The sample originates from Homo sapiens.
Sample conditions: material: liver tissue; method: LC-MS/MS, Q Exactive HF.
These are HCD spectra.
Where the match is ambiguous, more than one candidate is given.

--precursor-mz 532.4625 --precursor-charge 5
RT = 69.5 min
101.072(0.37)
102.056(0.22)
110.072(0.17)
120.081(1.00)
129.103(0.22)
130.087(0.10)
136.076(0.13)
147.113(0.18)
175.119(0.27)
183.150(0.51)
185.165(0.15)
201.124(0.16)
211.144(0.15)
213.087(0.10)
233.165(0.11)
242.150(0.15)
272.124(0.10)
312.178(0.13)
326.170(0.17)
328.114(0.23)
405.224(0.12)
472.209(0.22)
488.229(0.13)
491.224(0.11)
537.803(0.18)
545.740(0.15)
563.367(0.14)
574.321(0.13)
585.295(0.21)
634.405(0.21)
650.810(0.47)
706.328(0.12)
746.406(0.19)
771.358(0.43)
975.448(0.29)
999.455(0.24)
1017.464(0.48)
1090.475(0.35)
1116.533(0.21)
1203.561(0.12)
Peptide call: FLTHGESSTGVLQPLDGFGELC[+57.0215]HR as its M+1 isotope
Estimated probability: 90%
Other contenders: none close
Modified residues: carbamidomethylation on C22
Chemical formula: C116H177N33O37S
Calculated mass: 2656.2704 Da
Bond coverage: 11 of 23
Residues whose order the peaks leave open: F1-G10, L12-Q13, G17-F18, G19-E20
Fragment assignments:
101.072	imm Q
102.056	imm E
110.072	imm H
120.081	imm F
175.119	y1+
183.150	internal-PL-CO
211.144	internal-PL
233.165	a2+
242.150	internal-LQ
312.178	y2+
326.170	internal-PLD
472.209	y3+
488.229	y8++
545.740	y9++
585.295	y4+
650.810	y11++
706.328	y12-NH3++
771.358	y6+
975.448	y8+
999.455	b10-H2O+
1017.464	b10+
1090.475	y9+
1116.533	b11+
1203.561	y10+